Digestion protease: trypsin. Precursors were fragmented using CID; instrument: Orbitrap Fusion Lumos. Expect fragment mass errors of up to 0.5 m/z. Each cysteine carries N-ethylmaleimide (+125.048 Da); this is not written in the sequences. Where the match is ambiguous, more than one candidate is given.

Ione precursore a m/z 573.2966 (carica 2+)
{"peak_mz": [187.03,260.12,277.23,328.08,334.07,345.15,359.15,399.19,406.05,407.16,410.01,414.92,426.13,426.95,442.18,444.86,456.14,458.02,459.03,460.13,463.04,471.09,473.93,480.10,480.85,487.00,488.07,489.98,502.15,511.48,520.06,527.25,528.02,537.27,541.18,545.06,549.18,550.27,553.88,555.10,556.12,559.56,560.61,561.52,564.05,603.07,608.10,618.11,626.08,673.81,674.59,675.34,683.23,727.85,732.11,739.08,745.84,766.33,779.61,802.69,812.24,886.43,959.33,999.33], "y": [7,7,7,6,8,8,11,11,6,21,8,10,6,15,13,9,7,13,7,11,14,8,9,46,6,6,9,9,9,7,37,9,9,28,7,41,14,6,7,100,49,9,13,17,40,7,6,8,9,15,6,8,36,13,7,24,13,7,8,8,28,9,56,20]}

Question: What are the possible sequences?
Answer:
#1 GEFEYLFLK, 99%

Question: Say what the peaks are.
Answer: 187.03 -> b2 | 260.12 -> y2 | 334.07 -> b3 | 407.16 -> y3 | 463.04 -> b4 | 480.10 -> y7 2+ | 502.15 -> y4-H2O | 520.06 -> y4 | 545.06 -> y8 2+ | 564.05 -> p-H2O 2+ | 608.10 -> b5-H2O | 626.08 -> b5 | 683.23 -> y5 | 739.08 -> b6 | 812.24 -> y6 | 959.33 -> y7 | 999.33 -> b8